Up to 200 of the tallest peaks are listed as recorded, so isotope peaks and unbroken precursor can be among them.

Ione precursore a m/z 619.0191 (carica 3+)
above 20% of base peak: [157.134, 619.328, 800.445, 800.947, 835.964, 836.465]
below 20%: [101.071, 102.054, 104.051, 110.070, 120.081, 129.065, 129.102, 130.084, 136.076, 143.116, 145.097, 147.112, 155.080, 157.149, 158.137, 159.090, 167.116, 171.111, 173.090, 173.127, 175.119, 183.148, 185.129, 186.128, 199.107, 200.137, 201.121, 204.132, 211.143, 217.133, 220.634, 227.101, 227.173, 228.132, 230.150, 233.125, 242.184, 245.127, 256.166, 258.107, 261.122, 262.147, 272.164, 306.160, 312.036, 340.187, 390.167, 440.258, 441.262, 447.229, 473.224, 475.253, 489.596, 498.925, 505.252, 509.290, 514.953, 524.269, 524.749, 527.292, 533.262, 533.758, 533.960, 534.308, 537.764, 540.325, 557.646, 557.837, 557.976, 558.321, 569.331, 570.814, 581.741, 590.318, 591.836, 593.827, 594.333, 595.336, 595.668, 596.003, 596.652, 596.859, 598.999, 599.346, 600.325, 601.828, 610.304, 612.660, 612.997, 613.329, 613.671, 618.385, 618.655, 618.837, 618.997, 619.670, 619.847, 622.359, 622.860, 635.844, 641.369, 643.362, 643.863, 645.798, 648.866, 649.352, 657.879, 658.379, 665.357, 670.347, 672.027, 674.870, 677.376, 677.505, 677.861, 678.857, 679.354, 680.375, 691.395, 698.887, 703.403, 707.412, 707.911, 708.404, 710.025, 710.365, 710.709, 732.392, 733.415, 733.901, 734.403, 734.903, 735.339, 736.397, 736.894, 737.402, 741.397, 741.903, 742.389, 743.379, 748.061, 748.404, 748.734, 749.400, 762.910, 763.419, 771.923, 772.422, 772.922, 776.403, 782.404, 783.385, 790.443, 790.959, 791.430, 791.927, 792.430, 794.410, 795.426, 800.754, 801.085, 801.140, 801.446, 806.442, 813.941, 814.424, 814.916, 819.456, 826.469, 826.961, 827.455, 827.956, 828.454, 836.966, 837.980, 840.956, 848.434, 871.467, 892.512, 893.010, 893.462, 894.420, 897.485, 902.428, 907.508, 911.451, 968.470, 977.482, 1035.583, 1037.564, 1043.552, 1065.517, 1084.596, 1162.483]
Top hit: ALAGEVAELIRTRAAEGK
ID confidence: fairly high
Modified residues: none | Chemical formula: C79H139N25O26 | Calculated monoisotopic mass: 1854.0323 Da | Error: +1.7 ppm | Bond coverage: 10 of 17 | From protein: Glucosamine-6-phosphate deaminase (nagB, B2UN29) | Protein's organism: Akkermansia muciniphila | Neutral mass: 1854.035 Da | Order not fixed by the main ion series: G4-E5, L9-R13, A14-E16
Annotation:
- internal AG-CO, 101.07
- immonium E, 102.05
- internal AG, 129.07
- y1-H2O, 129.10
- y1-NH3, 130.08
- internal VA-CO, 143.12
- y1, 147.11
- a2, 157.13
- a2 M+1, 158.14
- b2-H2O, 167.12
- internal VA, 171.11
- b2, 185.13
- y2, 204.13
- internal LI, 227.17
- b3, 256.17
- internal AGE, 258.11
- y5, 475.25
- y16+++, 557.65
- y10++, 557.84
- y16+++ M+1, 557.98
- y17+++, 595.34
- y17+++ M+1, 595.67
- y17+++ M+2, 596.00
- y11++, 622.36
- y11++ M+1, 622.86
- y12++, 657.88
- y12++ M+1, 658.38
- y13++, 707.41
- y13++ M+1, 707.91
- y14-NH3++, 763.42
- y15-NH3++, 791.93
- y15-NH3++ M+1, 792.43
- y15++, 800.45
- y15++ M+1, 800.95
- y15++ M+2, 801.45
- b16++, 826.47
- y16-H2O++, 826.96
- y16-H2O++ M+1, 827.46
- y16-H2O++ M+2, 827.96
- y16-H2O++ M+3, 828.45
- y16++, 835.96
- y16++ M+1, 836.47
- y16++ M+2, 836.97
- y8-NH3, 871.47
- y17++, 892.51
- y17++ M+1, 893.01
Apparently also in the isolation window: TAPGQCFWSIK [z=2] - b2 173.09, y5 680.38, y6 783.39, y7 911.45, y8 968.47, y9 1065.52

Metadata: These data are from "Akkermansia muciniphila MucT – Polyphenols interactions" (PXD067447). In terms of species, the sample is from Akkermansia muciniphila ATCC BAA-835. The sample: strain: MucT (ATCC BAA-835); material: cells; medium: basal medium; treatment: vehicle control; time: 21 h. The sample was digested using trypsin. Acquisition: HCD on Orbitrap Exploris 480.